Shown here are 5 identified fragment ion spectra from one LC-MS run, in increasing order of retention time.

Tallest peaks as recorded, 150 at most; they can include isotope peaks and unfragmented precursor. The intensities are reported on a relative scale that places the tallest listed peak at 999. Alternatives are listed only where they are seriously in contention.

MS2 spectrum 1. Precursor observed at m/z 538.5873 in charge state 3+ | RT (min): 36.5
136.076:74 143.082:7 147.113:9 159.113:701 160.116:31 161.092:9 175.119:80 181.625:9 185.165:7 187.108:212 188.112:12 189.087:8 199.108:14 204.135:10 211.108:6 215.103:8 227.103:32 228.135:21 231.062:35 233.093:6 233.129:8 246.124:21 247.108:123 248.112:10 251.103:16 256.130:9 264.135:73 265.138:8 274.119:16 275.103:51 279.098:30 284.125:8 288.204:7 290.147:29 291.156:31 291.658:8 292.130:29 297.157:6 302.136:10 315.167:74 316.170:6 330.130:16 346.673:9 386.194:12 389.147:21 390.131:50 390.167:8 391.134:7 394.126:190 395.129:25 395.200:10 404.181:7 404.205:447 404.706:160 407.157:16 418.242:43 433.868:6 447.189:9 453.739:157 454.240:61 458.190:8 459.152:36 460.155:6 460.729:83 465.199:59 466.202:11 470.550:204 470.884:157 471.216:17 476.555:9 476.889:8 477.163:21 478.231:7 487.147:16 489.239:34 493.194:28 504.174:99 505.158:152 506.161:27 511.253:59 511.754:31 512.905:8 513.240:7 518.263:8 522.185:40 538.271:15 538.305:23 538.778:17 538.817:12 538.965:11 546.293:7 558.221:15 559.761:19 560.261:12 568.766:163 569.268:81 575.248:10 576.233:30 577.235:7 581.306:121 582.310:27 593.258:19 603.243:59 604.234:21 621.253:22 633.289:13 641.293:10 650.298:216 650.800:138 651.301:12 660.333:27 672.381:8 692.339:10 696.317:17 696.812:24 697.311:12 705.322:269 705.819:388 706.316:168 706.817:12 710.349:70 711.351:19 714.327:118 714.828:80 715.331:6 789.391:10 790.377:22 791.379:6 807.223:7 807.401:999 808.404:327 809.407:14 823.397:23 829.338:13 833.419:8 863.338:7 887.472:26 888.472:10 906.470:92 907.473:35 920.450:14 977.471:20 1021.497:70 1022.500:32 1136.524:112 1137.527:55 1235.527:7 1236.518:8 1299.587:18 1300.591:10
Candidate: SVQYDDVPEYKDR - 99%
Measured neutral mass: 1612.740 Da
Residues whose order the peaks leave open: S1-V2
Labelled peaks: y6+ = 807.401; a2+ = 159.113; y6++ = 404.205; y11-NH3++ = 705.819; y6+ iso1 = 808.404; y11-H2O++ = 705.322; y10++ = 650.298; b2+ = 187.108; YDD internal = 394.126; y11-NH3++ iso1 = 706.316; y9++ = 568.766; y6++ iso1 = 404.706; y7++ = 453.739; y10++ iso1 = 650.800; y4+ = 581.306; y11++ = 714.327; y9+ = 1136.524; y7+ = 906.470; y9++ iso1 = 569.268; y1+ = 175.119; y11++ iso1 = 714.828; b3+ = 315.167; imm(Y) = 136.076; QY-CO internal = 264.135; y5+ = 710.349; y8+ = 1021.497; y7++ iso1 = 454.240; y8++ = 511.253; y9+ iso1 = 1137.527; y3+ = 418.242; QYDD internal = 522.185; y7+ iso1 = 907.473; DD internal = 231.062; VPEY internal = 489.239; y8+ iso1 = 1022.500; PE internal = 227.103; y8++ iso1 = 511.754; a2+ iso1 = 160.116; y4++ = 291.156; b5-NH3+ = 576.233; YD internal = 279.098; QY internal = 292.130; y2+ = 290.147; YDDV internal = 493.194; y4+ iso1 = 582.310; YDD internal iso1 = 395.129; y6-NH3+ = 790.377; VQ internal = 228.135; y9-H2O++ = 559.761; b5+ = 593.258; y5+ iso1 = 711.351; y10+ = 1299.587; DDV internal = 330.130; YD-CO internal = 251.103; QYD internal = 407.157; PE-CO internal = 199.108; y6+ iso2 = 809.407; PEYKD internal = 633.289; y9-H2O++ iso1 = 560.261; y10++ iso2 = 651.301; y11-NH3++ iso2 = 706.817; b2+ iso1 = 188.112; y5-H2O+ = 692.339; y10-H2O++ = 641.293; y6-H2O++ = 395.200; y6-H2O+ = 789.391; b5-H2O+ = 575.248; y10+ iso1 = 1300.591; y11+++ = 476.555; y5-H2O++ = 346.673; PEYK internal = 518.263; QY-CO internal iso1 = 265.138; y11+++ iso1 = 476.889; PEY internal = 390.167; y4++ iso1 = 291.658; DV internal = 215.103; b4+ = 478.231; b5-NH3+ iso1 = 577.235; y10+++ = 433.868; y11++ iso2 = 715.331; y6-NH3+ iso1 = 791.379; b3-H2O+ = 297.157; b3+ iso1 = 316.170

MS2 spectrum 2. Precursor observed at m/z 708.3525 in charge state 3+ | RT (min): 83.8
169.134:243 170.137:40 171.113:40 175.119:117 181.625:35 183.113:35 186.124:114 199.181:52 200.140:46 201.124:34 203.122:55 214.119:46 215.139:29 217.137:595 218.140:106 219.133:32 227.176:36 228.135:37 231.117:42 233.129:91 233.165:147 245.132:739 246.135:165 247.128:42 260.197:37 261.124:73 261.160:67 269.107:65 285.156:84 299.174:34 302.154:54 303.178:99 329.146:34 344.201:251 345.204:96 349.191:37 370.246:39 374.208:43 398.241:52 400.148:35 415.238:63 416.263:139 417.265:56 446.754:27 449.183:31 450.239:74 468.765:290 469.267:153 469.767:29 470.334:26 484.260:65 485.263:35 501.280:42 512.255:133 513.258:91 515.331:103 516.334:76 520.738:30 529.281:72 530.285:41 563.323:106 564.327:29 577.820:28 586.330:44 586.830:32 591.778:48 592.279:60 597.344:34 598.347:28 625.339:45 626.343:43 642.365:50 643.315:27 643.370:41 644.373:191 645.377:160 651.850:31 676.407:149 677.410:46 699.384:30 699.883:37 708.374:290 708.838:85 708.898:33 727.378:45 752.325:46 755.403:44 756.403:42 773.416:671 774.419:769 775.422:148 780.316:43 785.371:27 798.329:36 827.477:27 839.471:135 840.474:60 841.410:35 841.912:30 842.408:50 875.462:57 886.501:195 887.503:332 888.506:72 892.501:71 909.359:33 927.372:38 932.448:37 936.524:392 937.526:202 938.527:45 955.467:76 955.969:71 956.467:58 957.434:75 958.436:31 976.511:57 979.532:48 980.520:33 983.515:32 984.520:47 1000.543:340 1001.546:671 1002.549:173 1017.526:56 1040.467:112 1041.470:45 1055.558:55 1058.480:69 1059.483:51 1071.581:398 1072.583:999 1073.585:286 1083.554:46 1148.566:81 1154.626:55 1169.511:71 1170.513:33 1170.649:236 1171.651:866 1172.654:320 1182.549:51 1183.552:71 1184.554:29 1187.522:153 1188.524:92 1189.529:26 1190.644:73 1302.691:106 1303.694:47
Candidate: FLESHLDDTEPYLLTMAK - 99%
Measured neutral mass: 2122.036 Da
Residues whose order the peaks leave open: F1-L2, E3-L6, M16-K18
Labelled peaks: y8+ = 936.524; y8++ = 468.765; y8+ iso1 = 937.526; y8++ iso1 = 469.267; b10+ = 1187.522; y6+ = 676.407; a2+ = 233.165; y7+ = 839.471; b9-H2O+ = 1040.467; y5+ = 563.323; b10+ iso1 = 1188.524; b8+ = 957.434; y4+ = 450.239; b10-H2O+ = 1169.511; b9+ = 1058.480; b2+ = 261.160; y7+ iso1 = 840.474; b9+ iso1 = 1059.483; b7+ = 842.408; y6+ iso1 = 677.410; y2-H2O+ = 200.140; y8+ iso2 = 938.527; b6+ = 727.378; b9-H2O+ iso1 = 1041.470; y3+ = 349.191; y2-NH3+ = 201.124; b10-H2O+ iso1 = 1170.513; b8+ iso1 = 958.436; b9-H2O++ = 520.738; a6+ = 699.384; y5+ iso1 = 564.327; y8++ iso2 = 469.767; b10+ iso2 = 1189.529

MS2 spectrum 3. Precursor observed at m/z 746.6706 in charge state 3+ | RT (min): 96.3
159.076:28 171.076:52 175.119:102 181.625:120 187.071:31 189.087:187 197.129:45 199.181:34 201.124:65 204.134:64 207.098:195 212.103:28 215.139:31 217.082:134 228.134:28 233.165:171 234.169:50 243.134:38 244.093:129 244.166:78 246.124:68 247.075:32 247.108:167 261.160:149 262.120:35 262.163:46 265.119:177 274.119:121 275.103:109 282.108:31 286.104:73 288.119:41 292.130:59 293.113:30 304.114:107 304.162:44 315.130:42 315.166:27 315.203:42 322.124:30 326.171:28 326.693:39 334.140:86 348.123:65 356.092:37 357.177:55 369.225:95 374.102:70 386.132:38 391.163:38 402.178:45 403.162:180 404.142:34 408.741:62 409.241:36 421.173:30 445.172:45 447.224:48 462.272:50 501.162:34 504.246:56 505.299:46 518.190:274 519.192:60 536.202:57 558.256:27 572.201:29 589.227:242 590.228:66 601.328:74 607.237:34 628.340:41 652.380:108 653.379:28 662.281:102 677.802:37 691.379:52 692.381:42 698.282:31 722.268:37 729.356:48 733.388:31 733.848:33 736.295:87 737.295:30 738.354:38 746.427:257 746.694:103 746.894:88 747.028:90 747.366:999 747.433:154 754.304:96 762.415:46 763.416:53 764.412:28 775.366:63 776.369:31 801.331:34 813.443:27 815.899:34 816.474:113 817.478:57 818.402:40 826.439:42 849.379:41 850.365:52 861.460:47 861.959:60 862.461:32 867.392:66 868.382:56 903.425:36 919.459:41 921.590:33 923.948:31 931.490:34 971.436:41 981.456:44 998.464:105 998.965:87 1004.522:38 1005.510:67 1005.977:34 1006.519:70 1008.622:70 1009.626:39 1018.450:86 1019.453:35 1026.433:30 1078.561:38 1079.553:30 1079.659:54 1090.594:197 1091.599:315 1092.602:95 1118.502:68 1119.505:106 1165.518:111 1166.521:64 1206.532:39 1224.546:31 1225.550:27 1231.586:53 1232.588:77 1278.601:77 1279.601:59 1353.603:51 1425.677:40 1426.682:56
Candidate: EYQDAFLFNELKGETMDTS - 90%
Measured neutral mass: 2236.990 Da
Residues whose order the peaks leave open: E1-Y2, N9-E10, K12-M16, T18-S19
Labelled peaks: b4-H2O+ = 518.190; b5-H2O+ = 589.227; y2+ = 207.098; y2-H2O+ = 189.087; b3-H2O+ = 403.162; a2+ = 265.119; b2-H2O+ = 275.103; y3-H2O+ = 304.114; prec++ = 1119.505; b6+ = 754.304; b6-H2O+ = 736.295; DAF internal = 334.140; b7+ = 867.392; b5-H2O+ iso1 = 590.228; TMD internal = 348.123; b4-H2O+ iso1 = 519.192; b4+ = 536.202; y8+ = 868.382; LFNE internal = 504.246; NEL internal = 357.177; b7-NH3+ = 850.365; b11-NH3+ = 1353.603; DAFL internal = 447.224; y9+ = 981.456; QDA internal = 315.130; GET internal = 288.119; b7-H2O+ = 849.379; y11-H2O+ = 1206.532; FNE internal = 391.163; y12-NH3++ = 677.802; y7-H2O+ = 722.268; b3-NH3+ = 404.142; b5+ = 607.237; y13-H2O++ = 733.848; y11+ = 1224.546; b2+ = 293.113; b6-H2O+ iso1 = 737.295; b3+ = 421.173; y3+ = 322.124; y11+ iso1 = 1225.550; KGE internal = 315.166

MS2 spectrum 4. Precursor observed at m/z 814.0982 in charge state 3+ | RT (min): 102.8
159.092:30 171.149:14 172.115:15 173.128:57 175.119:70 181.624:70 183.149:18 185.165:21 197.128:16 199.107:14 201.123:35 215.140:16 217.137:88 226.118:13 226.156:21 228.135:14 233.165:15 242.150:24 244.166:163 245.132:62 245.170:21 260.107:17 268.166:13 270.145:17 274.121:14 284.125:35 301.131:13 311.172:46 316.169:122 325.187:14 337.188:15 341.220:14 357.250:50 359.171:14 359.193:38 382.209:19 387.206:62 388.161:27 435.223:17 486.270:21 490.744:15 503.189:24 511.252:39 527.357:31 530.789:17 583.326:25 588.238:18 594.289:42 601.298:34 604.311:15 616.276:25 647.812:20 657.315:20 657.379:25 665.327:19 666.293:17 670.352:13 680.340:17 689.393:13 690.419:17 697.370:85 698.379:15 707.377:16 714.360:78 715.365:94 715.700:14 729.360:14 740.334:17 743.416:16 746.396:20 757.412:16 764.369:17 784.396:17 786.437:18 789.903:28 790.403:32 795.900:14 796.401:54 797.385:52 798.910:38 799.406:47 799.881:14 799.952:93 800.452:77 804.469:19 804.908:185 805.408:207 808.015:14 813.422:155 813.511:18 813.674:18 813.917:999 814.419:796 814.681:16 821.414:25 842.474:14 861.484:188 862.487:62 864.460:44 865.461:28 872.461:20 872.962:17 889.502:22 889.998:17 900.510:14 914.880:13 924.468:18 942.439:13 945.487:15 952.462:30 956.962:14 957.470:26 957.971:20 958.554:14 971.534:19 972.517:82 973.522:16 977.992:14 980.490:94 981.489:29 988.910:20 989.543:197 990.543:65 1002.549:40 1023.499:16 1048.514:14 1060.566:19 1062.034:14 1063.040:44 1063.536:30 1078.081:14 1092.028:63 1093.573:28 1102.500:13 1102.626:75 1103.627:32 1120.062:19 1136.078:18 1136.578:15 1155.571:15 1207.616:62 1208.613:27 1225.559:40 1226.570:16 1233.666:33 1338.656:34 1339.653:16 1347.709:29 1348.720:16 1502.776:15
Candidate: MLAAPVNPADINMIQGNYGLLPK - 99%
Organism: Cricetulus griseus
Measured neutral mass: 2439.273 Da
Residues whose order the peaks leave open: M1-L2, P5-V6, P8-D10, G19-L20, P22-K23
Labelled peaks: y9+ = 989.543; y8+ = 861.484; y2+ = 244.166; b3+ = 316.169; b10+ = 980.490; a2+ = 217.137; b7+ = 697.370; y9-NH3+ = 972.517; y10+ = 1102.626; y9+ iso1 = 990.543; y8+ iso1 = 862.487; b2+ = 245.132; b4+ = 387.206; b12+ = 1207.616; y3+ = 357.250; PVN internal = 311.172; PVNPAD internal = 594.289; PADIN internal = 511.252; PAD internal = 284.125; b13+ = 1338.656; y11+ = 1233.666; y10+ iso1 = 1103.627; y5+ = 527.357; y12+ = 1347.709; b10+ iso1 = 981.489; b11+ = 1093.573; b12+ iso1 = 1208.613; b6+ = 583.326; y2-H2O+ = 226.156; y2+ iso1 = 245.170; y16++ = 872.461; APVN internal = 382.209; y7+ = 804.469; y6+ = 690.419; y16++ iso1 = 872.962; b7-NH3+ = 680.340; y12+ iso1 = 1348.720; y9-NH3+ iso1 = 973.522; b13+ iso1 = 1339.653; b7+ iso1 = 698.379; APV internal = 268.166

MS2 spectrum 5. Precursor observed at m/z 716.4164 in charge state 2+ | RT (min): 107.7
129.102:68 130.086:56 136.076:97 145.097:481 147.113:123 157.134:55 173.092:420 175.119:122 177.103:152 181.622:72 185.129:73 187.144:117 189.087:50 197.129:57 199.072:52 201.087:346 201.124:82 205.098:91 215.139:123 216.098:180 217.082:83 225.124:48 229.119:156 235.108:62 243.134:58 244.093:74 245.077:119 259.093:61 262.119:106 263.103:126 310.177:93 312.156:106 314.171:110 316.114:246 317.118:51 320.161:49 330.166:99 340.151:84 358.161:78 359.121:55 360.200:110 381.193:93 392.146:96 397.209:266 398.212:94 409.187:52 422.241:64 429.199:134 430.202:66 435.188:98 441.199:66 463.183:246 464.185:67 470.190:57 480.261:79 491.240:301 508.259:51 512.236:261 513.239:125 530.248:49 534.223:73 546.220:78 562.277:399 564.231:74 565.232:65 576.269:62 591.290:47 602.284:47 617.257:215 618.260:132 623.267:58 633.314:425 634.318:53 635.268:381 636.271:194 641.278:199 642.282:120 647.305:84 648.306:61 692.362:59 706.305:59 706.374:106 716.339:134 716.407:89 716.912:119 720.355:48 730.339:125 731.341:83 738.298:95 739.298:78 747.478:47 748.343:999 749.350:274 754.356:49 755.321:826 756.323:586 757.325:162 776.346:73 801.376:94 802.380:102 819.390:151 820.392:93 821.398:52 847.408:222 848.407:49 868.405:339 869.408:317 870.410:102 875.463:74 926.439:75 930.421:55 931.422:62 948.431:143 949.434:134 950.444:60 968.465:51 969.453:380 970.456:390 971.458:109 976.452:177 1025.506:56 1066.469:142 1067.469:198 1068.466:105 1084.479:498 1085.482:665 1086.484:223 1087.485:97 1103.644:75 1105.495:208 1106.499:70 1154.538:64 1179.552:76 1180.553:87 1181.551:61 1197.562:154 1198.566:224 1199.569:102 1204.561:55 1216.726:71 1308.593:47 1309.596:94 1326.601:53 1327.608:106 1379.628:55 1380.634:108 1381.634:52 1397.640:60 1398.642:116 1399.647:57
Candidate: SQIDQLVLIFAGK - 90%
Measured neutral mass: 1430.818 Da
Residues whose order the peaks leave open: S1-Q2, D4-L6, V7-I9, F10-G12
Labelled peaks: b2+ = 216.098; y1+ = 147.113; b3-NH3+ = 312.156; y10+ = 1103.644; y11+ = 1216.726; y1-H2O+ = 129.102; y4+ = 422.241; y1-NH3+ = 130.086; b2-NH3+ = 199.072; y7+ = 747.478
Further peaks fit a co-eluting peptide: TAFDEAIAELDTLNEDSYK/3 at m/z 715.67, with b2+ = 173.092; y2+ = 310.177; b3+ = 320.161; y3+ = 397.209; b4+ = 435.188; y4+ = 512.236; b5+ = 564.231; b6+ = 635.268; y5+ = 641.278; y6+ = 755.321; b8+ = 819.390; y7+ = 868.405; b9+ = 948.431; y8+ = 969.453; y9+ = 1084.479; y10+ = 1197.562; y11+ = 1326.601; y12+ = 1397.640

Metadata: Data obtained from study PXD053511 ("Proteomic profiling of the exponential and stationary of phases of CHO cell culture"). The origin of the sample is Cricetulus griseus. Proteins were digested with trypsin. Note that the data were acquired on Orbitrap Eclipse with HCD fragmentation.